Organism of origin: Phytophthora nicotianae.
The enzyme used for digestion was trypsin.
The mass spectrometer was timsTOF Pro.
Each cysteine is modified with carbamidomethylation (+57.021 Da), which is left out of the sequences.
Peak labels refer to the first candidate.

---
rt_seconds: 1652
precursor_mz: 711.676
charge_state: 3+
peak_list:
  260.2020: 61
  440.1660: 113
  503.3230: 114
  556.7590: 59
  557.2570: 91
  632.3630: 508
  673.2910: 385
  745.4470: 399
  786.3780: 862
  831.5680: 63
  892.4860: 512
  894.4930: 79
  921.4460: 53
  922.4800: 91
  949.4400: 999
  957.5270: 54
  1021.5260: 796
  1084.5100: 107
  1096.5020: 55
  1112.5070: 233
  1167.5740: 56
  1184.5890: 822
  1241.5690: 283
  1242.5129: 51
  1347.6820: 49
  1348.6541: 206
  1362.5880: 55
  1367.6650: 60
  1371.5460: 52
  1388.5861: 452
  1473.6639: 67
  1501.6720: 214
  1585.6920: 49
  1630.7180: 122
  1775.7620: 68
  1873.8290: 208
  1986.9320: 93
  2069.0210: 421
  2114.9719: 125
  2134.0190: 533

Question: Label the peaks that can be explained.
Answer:
ion	m/z
y2	260.2020
y5	503.3230
y6	632.3630
y7	745.4470
y8	892.4860
y9	1021.5260
y10	1184.5890
b6	673.2910
b7	786.3780
b8	949.4400
b9	1112.5070
b9++	556.7590
b10	1241.5690
b11	1388.5861
b12	1501.6720
b13	1630.7180
b16	1873.8290
b17	1986.9320
y9-CH4SO	957.5270
y10-NH3	1167.5740
b11-NH3	1371.5460
a8	921.4460
a9	1084.5100

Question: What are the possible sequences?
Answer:
1. TREGNDLYYEM(+15.99)IESGVIK - firm

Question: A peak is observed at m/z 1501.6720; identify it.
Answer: m/z 1501.6720 is assigned as b12, that is, the first 12 residues (TREGNDLYYEMI), charge 1+.

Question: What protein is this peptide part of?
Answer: ATP synthase subunit beta (AM587_10013144, W2GK80), residues 208 to 225.

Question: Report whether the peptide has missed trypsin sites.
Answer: Cleavage did not occur after R2; the total is 1.

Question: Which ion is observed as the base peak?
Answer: The identity of the m/z 949.4400 peak is b8: the first 8 residues (TREGNDLY), charge 1+.